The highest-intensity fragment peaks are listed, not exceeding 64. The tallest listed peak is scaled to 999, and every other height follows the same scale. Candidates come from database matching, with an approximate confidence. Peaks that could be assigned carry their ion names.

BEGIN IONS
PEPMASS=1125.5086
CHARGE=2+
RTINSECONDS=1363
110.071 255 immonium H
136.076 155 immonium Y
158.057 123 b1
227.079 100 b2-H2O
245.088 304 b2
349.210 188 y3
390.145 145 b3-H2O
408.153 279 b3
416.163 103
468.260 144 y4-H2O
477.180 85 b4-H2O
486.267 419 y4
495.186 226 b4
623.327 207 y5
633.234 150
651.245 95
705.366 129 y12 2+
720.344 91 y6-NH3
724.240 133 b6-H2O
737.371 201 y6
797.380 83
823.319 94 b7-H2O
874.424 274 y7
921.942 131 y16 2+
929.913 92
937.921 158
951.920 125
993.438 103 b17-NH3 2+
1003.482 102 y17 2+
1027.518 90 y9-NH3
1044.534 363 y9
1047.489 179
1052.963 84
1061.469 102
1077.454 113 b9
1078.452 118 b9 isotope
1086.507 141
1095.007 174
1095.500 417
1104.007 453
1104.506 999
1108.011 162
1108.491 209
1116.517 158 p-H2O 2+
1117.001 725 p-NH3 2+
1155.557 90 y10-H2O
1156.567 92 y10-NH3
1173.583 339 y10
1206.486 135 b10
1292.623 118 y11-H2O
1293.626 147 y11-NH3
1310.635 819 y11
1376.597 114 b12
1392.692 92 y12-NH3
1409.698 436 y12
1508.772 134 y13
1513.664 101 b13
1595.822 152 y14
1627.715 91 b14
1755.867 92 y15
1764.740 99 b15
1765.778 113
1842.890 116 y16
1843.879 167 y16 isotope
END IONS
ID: [+43.0058]-NSYSC[+57.0215]SVVHEGLHNHHTTK (90%)
PTMs: carbamylation on the N-terminus and carbamidomethylation on C5
Monoisotopic mass: 2249.0032 Da
Matched intensity: 70%
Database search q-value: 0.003
Measured neutral mass: 2249.003 Da

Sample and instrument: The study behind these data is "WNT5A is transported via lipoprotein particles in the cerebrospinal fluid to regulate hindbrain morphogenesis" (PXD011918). Species sampled: Rattus norvegicus. On-bead trypsin digestion of pull-downs, nanoLC (C18, 1 or 2 h gradient) on Orbitrap Elite, HCD top10 data-dependent acquisition, label-free quantification. Proteins were cut into peptides with trypsin. Source instrument: LTQ Orbitrap Elite.